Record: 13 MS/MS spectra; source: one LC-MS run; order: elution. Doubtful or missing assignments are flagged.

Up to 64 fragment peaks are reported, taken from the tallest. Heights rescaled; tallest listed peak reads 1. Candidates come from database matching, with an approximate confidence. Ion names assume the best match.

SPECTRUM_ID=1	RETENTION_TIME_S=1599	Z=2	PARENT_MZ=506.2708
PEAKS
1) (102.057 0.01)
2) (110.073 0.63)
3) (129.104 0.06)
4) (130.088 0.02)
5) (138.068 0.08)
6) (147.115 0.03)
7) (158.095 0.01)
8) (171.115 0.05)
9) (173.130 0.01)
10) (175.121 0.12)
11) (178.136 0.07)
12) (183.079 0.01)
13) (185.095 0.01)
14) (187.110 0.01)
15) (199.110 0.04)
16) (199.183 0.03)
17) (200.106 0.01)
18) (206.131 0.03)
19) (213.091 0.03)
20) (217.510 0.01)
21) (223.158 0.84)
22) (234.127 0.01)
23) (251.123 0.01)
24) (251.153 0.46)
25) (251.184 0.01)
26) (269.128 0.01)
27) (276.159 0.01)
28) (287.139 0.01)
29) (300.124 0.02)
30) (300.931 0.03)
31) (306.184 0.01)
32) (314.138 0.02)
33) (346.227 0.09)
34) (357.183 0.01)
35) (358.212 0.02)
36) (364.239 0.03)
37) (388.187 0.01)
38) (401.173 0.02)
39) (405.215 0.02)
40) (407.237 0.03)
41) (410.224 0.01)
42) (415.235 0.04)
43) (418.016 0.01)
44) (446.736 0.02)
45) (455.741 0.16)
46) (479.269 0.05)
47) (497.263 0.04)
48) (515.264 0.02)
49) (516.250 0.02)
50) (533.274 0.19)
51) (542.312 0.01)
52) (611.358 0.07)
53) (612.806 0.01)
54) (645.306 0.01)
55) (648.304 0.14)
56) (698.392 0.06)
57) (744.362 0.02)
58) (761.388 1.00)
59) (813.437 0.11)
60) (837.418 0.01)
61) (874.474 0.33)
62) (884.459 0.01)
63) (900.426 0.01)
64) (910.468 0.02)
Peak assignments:
ion	m/z
y1	175.121
y3	405.215
y4	533.274
y5	648.304
y6	761.388
y7	874.474
b2	251.153
b3	364.239
b4	479.269
b7	837.418
y1-NH3	158.095
y2-NH3	287.139
y3-NH3	388.187
y4-H2O	515.264
y4-NH3	516.250
y6-NH3	744.362
b3-H2O	346.227
a2	223.158
precursor-H2O^2	497.263
internal LDQ	357.183
E immonium	102.057
H immonium	110.073
Proposed peptide: HILDQTER - 99%
Probably co-isolated: TPDSPVGPNK, charge 2, m/z 506.27; its peaks: y1 147.115, b2 199.110, b3 314.138, y3 358.212, b4 401.173, y4 415.235, y6 611.358, y7 698.392

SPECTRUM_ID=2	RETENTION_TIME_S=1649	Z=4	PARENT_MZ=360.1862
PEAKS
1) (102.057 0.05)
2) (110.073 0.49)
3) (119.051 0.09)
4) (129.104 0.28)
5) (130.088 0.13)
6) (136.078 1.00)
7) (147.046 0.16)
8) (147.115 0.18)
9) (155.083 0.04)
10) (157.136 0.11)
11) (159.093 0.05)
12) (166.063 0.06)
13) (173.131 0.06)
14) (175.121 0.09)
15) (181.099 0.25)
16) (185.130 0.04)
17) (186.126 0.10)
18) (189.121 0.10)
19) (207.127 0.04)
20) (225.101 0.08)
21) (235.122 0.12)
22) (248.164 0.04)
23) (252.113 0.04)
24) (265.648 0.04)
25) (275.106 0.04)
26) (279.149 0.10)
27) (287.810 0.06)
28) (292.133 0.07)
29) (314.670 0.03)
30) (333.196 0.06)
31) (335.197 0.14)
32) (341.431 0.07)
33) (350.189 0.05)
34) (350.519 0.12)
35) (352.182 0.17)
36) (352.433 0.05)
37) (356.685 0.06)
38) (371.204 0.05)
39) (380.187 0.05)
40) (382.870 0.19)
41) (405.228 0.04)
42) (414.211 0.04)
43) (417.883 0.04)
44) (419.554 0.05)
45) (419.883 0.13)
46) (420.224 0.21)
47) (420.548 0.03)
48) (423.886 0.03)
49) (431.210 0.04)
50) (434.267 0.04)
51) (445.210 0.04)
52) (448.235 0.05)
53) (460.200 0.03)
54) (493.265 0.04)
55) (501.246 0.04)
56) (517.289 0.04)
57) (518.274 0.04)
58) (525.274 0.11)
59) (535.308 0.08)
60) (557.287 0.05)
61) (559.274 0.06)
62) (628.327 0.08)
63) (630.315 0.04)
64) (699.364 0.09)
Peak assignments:
ion	m/z
y1	147.115
y2	333.196
y4	557.287
y4^2	279.149
y5	628.327
y5^2	314.670
y6	699.364
y6^2	350.189
y9^2	525.274
y9^3	350.519
y10^3	382.870
b2	292.133
b11^3	431.210
y1-H2O	129.104
y1-NH3	130.088
y8-NH3^2	448.235
b2-NH3	275.106
b9-NH3^2	501.246
internal PH-CO	207.127
internal HS	225.101
internal PH	235.122
internal HN	252.113
H immonium	110.073
Y immonium	136.078
W immonium	159.093
Proposed peptide: YQPHNVAAHSWK - 99%

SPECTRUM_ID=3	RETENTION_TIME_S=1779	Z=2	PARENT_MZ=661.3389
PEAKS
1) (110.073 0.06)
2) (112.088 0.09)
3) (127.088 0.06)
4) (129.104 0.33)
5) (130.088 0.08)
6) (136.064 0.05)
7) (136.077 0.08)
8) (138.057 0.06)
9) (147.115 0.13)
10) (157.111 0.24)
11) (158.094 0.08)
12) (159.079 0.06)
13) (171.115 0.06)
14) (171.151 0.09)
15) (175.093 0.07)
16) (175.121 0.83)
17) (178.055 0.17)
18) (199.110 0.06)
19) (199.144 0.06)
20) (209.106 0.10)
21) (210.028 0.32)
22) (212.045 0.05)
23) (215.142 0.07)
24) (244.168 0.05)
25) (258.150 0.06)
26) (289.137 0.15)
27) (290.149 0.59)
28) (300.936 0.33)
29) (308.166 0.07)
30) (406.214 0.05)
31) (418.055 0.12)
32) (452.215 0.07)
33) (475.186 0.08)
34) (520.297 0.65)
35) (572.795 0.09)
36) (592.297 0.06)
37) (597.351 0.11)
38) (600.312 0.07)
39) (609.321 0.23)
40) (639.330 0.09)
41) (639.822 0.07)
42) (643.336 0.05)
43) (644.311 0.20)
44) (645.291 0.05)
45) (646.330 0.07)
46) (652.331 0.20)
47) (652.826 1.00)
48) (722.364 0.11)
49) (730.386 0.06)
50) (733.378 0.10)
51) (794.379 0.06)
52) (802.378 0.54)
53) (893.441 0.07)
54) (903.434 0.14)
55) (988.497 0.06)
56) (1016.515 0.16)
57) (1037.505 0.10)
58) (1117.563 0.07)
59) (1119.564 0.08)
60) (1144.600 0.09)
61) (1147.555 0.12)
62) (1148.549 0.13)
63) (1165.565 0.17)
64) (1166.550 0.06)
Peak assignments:
ion	m/z
y1	175.121
y4	520.297
y6	722.364
y9	1037.505
y10	1165.565
b5	600.312
b7	802.378
b8	903.434
b8^2	452.215
b9	1016.515
b10	1147.555
y1-H2O	157.111
y1-NH3	158.094
y2-NH3	289.137
y10-NH3	1148.549
a10	1119.564
precursor-H2O^2	652.331
precursor-NH3^2	652.826
internal TI	215.142
R-NH3 immonium	112.088
Proposed peptide: RQVSESDTIMR - 99%

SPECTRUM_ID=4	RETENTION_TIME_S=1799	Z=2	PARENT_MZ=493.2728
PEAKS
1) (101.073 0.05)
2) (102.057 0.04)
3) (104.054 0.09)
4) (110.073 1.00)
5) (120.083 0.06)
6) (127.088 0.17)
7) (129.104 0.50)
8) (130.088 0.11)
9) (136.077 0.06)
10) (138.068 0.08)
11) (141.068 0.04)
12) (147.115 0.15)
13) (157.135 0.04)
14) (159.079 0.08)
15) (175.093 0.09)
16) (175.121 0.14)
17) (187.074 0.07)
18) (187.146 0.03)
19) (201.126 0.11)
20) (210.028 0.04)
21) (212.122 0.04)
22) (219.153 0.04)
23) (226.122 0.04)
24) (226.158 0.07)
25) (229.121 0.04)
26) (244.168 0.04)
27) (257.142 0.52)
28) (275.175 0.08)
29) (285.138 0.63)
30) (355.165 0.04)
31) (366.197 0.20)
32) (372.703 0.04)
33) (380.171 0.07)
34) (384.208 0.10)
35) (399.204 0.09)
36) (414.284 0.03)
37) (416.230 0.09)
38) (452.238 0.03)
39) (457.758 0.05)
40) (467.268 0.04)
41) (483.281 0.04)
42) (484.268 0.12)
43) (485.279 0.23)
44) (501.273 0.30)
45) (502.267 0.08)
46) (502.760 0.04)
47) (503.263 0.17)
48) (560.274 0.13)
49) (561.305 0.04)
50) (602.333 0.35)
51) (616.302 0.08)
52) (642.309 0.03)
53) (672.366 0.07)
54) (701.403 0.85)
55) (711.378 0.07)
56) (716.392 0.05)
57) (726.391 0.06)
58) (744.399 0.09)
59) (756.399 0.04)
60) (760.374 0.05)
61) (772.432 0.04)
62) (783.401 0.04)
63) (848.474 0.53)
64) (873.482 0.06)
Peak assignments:
ion	m/z
y1	175.121
y4	416.230
y5	503.263
y6	602.333
y7	701.403
y8	848.474
b2	285.138
b3	384.208
b4	483.281
y4-NH3	399.204
b3-H2O	366.197
a2	257.142
precursor-H2O^2	484.268
H immonium	110.073
F immonium	120.083
Proposed peptide: HFVVSPGSR - 99%

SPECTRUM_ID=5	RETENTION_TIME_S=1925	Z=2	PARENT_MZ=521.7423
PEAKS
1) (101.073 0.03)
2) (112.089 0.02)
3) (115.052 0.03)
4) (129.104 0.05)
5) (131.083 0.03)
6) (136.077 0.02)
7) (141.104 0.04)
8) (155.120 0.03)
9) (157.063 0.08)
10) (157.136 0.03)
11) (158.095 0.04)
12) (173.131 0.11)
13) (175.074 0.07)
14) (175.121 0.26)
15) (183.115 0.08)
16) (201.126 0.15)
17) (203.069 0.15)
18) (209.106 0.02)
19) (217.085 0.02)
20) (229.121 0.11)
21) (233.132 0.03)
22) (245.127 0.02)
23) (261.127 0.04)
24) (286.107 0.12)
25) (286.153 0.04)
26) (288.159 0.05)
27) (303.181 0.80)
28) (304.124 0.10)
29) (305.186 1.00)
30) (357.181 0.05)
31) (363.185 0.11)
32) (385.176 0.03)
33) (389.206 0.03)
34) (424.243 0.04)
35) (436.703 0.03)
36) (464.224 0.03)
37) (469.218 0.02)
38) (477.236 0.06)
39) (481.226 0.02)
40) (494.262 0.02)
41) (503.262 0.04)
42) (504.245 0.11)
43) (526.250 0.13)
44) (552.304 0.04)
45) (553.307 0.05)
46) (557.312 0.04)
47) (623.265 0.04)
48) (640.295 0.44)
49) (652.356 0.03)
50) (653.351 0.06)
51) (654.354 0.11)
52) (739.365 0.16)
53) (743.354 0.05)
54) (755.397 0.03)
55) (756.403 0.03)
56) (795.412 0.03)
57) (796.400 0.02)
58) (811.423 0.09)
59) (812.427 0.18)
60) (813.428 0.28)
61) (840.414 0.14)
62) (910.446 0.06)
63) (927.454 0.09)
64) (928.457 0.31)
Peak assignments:
ion	m/z
y1	175.121
y3	363.185
y4	526.250
y5	640.295
y6	739.365
y7	840.414
b2	203.069
y1-NH3	158.095
y5-NH3	623.265
y8-H2O^2	469.218
b3-H2O	286.107
b4-H2O	385.176
a2	175.074
R-NH3 immonium	112.089
Y immonium	136.077
Proposed peptide: SDTVNYGMR - 99%

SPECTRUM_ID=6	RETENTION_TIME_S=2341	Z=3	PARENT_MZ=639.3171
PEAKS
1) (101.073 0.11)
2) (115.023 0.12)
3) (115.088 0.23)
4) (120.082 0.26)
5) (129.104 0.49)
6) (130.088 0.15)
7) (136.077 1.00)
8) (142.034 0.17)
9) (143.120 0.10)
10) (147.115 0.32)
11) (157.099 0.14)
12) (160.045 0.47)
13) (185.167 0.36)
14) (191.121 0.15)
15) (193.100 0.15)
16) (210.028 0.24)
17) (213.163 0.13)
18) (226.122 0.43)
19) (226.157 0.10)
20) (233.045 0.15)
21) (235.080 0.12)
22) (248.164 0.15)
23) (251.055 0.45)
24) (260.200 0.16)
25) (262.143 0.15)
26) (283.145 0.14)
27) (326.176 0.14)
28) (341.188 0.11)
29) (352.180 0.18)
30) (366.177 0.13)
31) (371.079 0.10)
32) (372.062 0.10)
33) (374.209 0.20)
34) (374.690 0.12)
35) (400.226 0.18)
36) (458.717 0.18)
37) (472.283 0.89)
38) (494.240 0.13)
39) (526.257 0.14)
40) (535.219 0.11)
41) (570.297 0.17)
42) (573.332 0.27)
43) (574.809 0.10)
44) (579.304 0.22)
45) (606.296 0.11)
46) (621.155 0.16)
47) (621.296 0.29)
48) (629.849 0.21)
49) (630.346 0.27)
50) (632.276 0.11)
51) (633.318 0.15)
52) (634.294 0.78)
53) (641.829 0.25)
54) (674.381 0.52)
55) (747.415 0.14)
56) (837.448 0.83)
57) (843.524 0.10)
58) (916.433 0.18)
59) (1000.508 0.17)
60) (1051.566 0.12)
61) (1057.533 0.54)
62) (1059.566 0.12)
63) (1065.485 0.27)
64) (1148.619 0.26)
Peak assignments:
ion	m/z
y1	147.115
y2	262.143
y4	472.283
y5	573.332
y6	674.381
y7	837.448
y8	1000.508
y9	1057.533
y11^2	641.829
b2	235.080
b6	634.294
b7^2	366.177
b9	916.433
b9^2	458.717
y1-H2O	129.104
y1-NH3	130.088
y11-NH3^2	633.318
b6-CH4SO	570.297
a6	606.296
internal PQ	226.122
internal PQG	283.145
internal PLD	326.176
internal KGDV	400.226
Q immonium	101.073
Y immonium	136.077
Proposed peptide: SM(+15.99)KGDVPQGYYTTPLDK - 99%

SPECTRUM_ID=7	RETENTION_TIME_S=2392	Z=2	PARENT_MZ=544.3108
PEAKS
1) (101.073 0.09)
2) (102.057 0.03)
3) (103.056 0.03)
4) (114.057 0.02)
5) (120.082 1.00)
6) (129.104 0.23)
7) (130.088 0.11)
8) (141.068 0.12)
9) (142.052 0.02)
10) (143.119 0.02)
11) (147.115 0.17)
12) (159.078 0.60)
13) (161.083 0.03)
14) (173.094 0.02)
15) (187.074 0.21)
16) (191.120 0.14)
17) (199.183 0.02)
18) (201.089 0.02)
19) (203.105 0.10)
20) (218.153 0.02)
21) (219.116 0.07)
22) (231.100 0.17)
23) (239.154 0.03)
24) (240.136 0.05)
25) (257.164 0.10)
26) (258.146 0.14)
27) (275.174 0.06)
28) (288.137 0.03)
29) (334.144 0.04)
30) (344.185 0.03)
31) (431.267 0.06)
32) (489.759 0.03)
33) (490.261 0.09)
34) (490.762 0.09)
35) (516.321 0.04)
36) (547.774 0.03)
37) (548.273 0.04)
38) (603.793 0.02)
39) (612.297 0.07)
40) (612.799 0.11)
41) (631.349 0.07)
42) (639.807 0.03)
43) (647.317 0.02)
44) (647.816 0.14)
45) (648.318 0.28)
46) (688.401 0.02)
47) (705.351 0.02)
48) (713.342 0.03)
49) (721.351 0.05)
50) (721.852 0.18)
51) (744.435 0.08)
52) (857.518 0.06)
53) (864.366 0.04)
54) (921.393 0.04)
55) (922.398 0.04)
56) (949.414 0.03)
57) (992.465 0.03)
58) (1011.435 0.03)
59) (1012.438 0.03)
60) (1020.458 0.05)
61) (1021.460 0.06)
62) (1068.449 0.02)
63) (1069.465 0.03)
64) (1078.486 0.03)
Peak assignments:
ion	m/z
y1	147.115
y2	218.153
y6	516.321
y7	631.349
y8	744.435
y9	857.518
b2	231.100
b3	344.185
y1-H2O	129.104
y1-NH3	130.088
a2	203.105
E immonium	102.057
Proposed peptide: TEILDGAAVAK - 90%

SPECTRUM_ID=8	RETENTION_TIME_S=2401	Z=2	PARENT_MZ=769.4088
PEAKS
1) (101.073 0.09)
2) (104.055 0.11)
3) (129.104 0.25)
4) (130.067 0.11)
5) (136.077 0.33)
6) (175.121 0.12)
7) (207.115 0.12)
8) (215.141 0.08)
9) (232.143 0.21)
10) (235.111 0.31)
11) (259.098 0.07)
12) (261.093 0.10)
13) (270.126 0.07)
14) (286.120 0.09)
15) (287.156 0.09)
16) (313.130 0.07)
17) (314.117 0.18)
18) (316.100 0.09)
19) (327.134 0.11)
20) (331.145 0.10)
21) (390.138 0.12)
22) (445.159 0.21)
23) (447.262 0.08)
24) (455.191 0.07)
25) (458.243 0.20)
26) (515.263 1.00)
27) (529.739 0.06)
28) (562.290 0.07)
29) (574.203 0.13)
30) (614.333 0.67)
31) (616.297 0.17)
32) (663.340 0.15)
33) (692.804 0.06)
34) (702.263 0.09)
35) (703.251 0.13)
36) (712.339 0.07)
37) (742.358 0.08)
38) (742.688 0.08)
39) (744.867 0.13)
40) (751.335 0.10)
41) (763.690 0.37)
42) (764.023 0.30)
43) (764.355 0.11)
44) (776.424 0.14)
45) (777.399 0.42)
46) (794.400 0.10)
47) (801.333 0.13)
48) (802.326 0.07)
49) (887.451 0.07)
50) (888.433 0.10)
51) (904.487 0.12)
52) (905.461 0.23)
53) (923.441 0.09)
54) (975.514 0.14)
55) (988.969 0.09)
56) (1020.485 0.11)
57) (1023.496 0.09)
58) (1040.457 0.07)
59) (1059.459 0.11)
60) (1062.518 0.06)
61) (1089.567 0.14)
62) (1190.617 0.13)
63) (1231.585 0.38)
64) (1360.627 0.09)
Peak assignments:
ion	m/z
y4	447.262
y5	562.290
y6	663.340
y7	776.424
y8	904.487
y9	975.514
y10	1089.567
y11	1190.617
b2	235.111
y1-H2O	129.104
y8-NH3	887.451
a2	207.115
Q immonium	101.073
Y immonium	136.077
Proposed peptide: YALTNAQLTDAQTK - 99%
Probably co-isolated: QWM(+15.99)EEVKEPNDQYVGPEGR, charge 3, m/z 769.69; its peaks: y1 175.121, y2 232.143, y4 458.243, y5 515.263, y6 614.333, y7 777.399, y8 905.461, y9 1020.485, y11 1231.585, y12 1360.627

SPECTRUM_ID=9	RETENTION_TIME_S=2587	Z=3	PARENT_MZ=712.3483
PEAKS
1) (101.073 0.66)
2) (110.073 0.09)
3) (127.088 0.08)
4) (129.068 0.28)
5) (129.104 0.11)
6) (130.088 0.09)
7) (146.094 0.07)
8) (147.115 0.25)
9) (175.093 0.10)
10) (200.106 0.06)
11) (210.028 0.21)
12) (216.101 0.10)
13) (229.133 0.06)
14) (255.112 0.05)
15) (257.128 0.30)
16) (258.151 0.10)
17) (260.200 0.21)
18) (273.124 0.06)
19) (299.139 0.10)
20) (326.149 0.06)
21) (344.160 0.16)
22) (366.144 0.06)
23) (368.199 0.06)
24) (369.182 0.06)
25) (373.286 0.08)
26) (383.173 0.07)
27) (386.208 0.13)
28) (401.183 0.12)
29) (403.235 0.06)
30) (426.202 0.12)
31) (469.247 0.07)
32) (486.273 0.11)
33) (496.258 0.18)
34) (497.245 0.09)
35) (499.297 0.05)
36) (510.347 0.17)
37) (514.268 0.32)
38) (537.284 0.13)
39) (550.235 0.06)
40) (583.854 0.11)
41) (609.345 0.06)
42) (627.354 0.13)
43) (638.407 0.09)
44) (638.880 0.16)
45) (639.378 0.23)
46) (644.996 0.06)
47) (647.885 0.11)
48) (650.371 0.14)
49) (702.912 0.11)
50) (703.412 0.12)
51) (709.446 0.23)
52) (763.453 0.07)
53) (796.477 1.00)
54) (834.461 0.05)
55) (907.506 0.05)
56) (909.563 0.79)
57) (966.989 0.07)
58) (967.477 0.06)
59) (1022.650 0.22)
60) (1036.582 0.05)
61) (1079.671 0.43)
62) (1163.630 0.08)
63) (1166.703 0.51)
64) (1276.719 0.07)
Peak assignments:
ion	m/z
y1	147.115
y9	1036.582
b11^2	550.235
y1-H2O	129.104
y1-NH3	130.088
a2	175.093
H immonium	110.073
Proposed peptide: AMSADKDGDAHYDVISALQK - 60%

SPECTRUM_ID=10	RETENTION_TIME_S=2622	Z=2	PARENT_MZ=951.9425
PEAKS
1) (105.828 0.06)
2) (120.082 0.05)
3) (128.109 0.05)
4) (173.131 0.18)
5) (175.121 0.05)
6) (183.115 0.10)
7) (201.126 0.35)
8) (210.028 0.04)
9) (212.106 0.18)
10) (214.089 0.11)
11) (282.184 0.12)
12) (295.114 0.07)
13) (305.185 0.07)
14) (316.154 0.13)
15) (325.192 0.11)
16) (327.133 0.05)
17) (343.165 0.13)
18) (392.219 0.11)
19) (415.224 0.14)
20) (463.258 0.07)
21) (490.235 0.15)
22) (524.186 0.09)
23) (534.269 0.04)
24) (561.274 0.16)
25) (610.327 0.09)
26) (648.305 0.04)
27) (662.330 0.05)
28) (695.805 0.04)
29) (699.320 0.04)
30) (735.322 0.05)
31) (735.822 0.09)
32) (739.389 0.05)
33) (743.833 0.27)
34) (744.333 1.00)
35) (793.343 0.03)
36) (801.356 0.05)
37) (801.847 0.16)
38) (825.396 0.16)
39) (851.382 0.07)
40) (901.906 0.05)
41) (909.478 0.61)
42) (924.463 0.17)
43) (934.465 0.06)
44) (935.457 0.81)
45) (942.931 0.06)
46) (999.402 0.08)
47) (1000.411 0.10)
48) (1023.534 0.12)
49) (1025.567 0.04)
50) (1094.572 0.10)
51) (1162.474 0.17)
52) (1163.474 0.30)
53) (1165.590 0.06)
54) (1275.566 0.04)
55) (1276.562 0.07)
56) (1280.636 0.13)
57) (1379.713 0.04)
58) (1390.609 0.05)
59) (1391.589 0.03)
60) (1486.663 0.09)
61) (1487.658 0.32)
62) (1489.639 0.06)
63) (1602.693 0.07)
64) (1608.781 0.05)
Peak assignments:
ion	m/z
y1	175.121
y5	534.269
y6	662.330
y7	825.396
y8	924.463
y9	1023.534
y10	1094.572
y12	1280.636
y13	1379.713
y15	1608.781
b2	295.114
b4	524.186
F immonium	120.082
Proposed peptide: FM(+15.99)NDVDAAVVYQNASSR - 90%

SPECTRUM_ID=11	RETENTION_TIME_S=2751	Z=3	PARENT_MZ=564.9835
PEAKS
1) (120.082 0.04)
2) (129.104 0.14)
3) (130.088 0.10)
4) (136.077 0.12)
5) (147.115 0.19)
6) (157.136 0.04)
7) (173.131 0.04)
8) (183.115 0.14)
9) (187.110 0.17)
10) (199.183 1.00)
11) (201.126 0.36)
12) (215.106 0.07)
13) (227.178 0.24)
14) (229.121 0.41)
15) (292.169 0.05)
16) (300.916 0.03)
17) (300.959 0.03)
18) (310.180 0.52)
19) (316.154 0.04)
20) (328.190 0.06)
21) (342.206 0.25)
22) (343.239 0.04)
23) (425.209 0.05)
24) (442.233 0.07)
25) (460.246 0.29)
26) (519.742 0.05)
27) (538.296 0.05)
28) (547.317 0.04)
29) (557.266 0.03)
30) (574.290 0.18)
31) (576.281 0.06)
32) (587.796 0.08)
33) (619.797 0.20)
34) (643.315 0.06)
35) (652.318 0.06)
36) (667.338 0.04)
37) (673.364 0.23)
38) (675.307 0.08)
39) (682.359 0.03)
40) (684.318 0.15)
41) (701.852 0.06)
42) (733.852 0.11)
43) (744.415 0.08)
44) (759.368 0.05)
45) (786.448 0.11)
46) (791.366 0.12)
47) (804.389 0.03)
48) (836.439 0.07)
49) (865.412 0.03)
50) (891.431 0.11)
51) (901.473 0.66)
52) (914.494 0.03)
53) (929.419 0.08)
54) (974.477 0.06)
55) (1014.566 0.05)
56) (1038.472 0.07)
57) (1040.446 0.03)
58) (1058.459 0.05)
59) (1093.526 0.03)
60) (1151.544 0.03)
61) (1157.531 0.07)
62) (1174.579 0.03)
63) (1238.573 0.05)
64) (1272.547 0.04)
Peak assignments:
ion	m/z
y1	147.115
y3	343.239
y7	744.415
b5	682.359
b7	836.439
y1-H2O	129.104
y1-NH3	130.088
b12-NH3^2	667.338
Y immonium	136.077
Proposed peptide: KINYYPGIAAQMPVK - 90%
Probably co-isolated: LDVESLM(+15.99)SHELDYK, charge 3, m/z 565.61; its peaks: b2 229.121, y2 310.180, b3 328.190, y3 425.209, y4 538.296, b7 804.389, y7 891.431, y8 1038.472, b10 1157.531

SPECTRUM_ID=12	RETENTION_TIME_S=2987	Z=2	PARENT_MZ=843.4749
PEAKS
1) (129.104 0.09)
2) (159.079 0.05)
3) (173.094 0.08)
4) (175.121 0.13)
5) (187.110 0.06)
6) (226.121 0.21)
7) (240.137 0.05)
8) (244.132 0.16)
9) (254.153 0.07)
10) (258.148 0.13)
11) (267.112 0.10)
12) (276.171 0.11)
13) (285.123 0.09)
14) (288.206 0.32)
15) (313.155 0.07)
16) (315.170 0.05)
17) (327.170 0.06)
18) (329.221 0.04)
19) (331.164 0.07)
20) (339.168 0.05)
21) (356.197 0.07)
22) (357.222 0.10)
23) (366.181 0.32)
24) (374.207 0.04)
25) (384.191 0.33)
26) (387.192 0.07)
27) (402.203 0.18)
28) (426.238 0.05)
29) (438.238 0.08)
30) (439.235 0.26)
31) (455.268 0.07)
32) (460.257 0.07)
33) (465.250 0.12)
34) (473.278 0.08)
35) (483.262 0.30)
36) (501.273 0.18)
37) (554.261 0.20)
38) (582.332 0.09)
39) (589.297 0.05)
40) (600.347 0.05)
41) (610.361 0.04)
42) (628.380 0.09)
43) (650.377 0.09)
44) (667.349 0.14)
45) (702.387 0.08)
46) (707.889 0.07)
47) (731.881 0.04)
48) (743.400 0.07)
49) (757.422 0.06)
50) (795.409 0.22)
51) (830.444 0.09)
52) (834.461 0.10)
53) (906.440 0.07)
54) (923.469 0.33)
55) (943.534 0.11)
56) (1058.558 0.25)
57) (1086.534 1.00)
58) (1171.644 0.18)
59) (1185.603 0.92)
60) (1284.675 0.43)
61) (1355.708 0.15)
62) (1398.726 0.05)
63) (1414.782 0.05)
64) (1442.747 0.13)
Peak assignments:
ion	m/z
y1	175.121
y2	288.206
y4	460.257
y5	589.297
y6	702.387
y7	830.444
y8	943.534
y9	1058.558
y10	1171.644
y11^2	650.377
y12	1414.782
y12^2	707.889
y13^2	757.422
b2	173.094
b4	387.192
b6	628.380
b7	743.400
b13	1398.726
b3-H2O	254.153
b6-H2O	610.361
precursor-H2O^2	834.461
Proposed peptide: ATVDKLDLQLEGDLR - 90%
Probably co-isolated: GSVSAVVYQQLDYTR, charge 2, m/z 843.44; its peaks: b3 244.132, y2 276.171, b4 331.164, b5 402.203, y3 439.235, b6 501.273, y4 554.261, y5 667.349, y6 795.409, y7 923.469, y8 1086.534, y9 1185.603, y10 1284.675, y11 1355.708, y12 1442.747

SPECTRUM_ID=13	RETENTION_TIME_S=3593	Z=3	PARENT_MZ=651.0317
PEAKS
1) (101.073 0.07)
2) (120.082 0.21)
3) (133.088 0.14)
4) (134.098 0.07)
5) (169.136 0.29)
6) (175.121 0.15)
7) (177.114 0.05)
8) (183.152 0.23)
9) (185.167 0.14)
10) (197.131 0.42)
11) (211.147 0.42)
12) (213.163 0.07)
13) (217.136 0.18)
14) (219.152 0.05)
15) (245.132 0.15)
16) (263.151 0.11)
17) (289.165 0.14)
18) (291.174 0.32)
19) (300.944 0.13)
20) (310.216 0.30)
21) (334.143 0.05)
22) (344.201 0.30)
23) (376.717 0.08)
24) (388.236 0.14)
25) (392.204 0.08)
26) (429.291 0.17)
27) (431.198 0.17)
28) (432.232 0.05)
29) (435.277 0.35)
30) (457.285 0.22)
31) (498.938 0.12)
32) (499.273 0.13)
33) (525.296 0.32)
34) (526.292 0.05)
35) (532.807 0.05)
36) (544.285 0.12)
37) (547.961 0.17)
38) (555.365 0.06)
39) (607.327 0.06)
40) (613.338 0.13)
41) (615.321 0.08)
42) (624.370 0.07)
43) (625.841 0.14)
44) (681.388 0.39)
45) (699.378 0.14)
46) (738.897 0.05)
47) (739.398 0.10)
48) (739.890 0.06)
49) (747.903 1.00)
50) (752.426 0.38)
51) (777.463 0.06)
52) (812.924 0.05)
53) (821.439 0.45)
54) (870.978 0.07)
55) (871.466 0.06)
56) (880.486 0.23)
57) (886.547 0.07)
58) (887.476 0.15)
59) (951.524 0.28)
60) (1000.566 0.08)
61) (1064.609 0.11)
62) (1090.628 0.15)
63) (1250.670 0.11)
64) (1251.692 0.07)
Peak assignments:
ion	m/z
y1	175.121
y2	289.165
y3	388.236
y4	525.296
y4^2	263.151
y5	624.370
y6	681.388
y7	752.426
y7^2	376.717
y8	880.486
y9	951.524
y10	1064.609
y10^2	532.807
y12	1250.670
y12^2	625.841
y13^2	699.378
y14^2	747.903
y15^2	821.439
y15^3	547.961
y16^2	870.978
y17^3	613.338
b2	211.147
b3	310.216
b4	457.285
b8	887.476
b9	1000.566
y8-NH3^2	432.232
y14-H2O^2	738.897
y15-NH3^2	812.924
a2	183.152
a4	429.291
internal PV-CO	169.136
internal PV	197.131
internal FP-CO	217.136
internal FP	245.132
internal FGE	334.143
internal PVF	344.201
internal FPF	392.204
internal PFGE	431.198
internal PFGEL	544.285
internal PFGELA	615.321
Q immonium	101.073
F immonium	120.082
Proposed peptide: LPVFPFGELAQAGVHVNR - 99%

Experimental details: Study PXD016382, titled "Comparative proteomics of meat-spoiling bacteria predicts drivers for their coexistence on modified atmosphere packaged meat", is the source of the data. Recorded for this sample: material: bacterial cells; medium: meat simulation medium; time: exponential growth phase. Peptides were produced with trypsin as the protease. Fragment spectra were generated by HCD and measured on Q Exactive HF-X.